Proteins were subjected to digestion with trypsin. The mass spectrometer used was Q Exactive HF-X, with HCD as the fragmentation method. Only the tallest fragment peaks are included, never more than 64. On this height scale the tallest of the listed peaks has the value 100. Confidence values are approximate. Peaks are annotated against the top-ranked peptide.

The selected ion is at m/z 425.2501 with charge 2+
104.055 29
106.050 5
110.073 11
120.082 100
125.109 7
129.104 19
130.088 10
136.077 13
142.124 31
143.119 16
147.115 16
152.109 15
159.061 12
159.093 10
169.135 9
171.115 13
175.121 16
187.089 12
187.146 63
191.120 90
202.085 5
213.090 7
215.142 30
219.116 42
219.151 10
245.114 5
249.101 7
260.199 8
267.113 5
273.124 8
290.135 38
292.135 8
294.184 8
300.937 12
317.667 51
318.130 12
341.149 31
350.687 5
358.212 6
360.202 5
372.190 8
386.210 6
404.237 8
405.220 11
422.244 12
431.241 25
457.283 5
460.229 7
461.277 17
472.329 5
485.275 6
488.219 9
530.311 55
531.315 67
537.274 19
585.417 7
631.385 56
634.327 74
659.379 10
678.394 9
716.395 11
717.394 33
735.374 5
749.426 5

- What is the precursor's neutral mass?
  848.486 Da [(m/z − 1.00728) × 2].

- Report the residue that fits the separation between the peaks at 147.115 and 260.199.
  That is a gap of 113.084, so it matches leucine or isoleucine (L/I) (residue mass 113.084).

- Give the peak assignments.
  * 147.115 = y1
* 260.199 = y2
* 461.277 = y4
* 631.385 = y6
* 219.116 = b2
* 129.104 = y1-H2O
* 130.088 = y1-NH3
* 191.120 = a2
* 273.124 = ASN internal
* 372.190 = VASN internal
* 386.210 = ASNI internal
* 405.220 = FVAS internal
* 120.082 = F immonium

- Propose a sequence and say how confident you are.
  AFVASNIK
Certainty: strong, 95%
Competing matches: none close
Further peaks fit a co-eluting peptide: MWVANAR [z=2] - y1 175.121, b2 318.130, y3 360.202, y4 431.241, y5 530.311, y6 716.395